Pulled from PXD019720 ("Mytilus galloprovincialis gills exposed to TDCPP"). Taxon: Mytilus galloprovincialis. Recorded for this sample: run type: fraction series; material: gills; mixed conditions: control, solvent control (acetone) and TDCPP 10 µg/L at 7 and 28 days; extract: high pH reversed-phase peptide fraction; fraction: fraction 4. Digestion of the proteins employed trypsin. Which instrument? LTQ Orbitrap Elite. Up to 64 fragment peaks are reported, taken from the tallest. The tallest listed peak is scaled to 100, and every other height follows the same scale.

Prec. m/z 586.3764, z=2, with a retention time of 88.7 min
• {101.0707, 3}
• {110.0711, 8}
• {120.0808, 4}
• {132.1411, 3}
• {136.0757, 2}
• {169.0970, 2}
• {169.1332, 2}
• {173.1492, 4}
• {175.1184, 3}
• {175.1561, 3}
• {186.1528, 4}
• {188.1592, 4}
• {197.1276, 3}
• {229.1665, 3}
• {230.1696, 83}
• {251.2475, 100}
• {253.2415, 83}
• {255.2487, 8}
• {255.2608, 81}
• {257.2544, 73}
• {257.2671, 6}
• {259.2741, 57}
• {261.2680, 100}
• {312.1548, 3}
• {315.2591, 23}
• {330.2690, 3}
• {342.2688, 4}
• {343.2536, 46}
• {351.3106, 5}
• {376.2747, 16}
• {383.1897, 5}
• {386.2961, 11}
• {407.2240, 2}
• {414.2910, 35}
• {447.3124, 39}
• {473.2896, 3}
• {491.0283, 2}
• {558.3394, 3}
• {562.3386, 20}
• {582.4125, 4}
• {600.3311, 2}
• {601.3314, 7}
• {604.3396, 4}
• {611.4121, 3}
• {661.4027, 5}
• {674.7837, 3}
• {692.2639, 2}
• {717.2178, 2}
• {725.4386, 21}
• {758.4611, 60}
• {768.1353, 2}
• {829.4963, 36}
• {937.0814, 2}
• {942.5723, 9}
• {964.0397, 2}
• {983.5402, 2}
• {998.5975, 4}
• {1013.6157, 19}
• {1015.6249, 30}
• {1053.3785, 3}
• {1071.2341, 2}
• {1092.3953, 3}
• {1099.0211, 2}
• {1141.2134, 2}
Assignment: (tmt)-LAPVDAK(tmt) - 0.99
Elemental formula: C48[13C]8H96N10[15N]2O14
Calculated monoisotopic mass: 1170.7378 Da
Explained intensity: 37%
Stretches of unproven order: none
Marked peaks: [(376.2747, "y1"), (447.3124, "y2"), (562.3386, "y3"), (661.4027, "y4"), (758.4611, "y5"), (829.4963, "y6"), (343.2536, "b1"), (414.2910, "b2"), (725.4386, "b5"), (315.2591, "a1"), (386.2961, "a2"), (312.1548, "int PVD"), (383.1897, "int APVD"), (230.1696, "cleaved tag")]